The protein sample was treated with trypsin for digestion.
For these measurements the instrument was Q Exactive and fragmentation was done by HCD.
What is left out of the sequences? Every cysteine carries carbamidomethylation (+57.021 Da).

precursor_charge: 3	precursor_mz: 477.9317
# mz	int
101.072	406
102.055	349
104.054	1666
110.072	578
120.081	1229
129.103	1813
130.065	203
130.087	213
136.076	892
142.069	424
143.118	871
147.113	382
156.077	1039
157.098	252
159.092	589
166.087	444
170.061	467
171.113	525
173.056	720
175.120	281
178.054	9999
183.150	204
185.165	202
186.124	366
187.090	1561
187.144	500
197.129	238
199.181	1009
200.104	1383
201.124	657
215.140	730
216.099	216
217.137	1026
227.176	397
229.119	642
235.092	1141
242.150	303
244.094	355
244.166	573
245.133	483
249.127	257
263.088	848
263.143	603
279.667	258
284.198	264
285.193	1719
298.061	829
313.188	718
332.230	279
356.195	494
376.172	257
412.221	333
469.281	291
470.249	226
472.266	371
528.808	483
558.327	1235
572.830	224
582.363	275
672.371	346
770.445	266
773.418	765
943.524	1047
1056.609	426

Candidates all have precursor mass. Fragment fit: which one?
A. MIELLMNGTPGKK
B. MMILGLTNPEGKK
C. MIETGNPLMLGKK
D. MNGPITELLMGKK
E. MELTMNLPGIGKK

MMILGLTNPEGKK, listed as B. The matched b and y ions number 3 for A, 12 for B, 3 for C, 2 for D and 2 for E.

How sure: firm, 99%
Assignments: immonium E = 102.055 | immonium M = 104.054 | y_1-H2O = 129.103 | y_1-NH3 = 130.087 | y_1 = 147.113 | a_2 = 235.092 | b_2 = 263.088 | y_5(2+) = 279.667 | ILG internal = 284.198 | y_3 = 332.230 | b_3 = 376.172 | PEGK internal = 412.221 | y_9(2+) = 472.266 | y_10(2+) = 528.808 | y_5 = 558.327 | y_6 = 672.371 | y_7 = 773.418 | y_9 = 943.524 | y_10 = 1056.609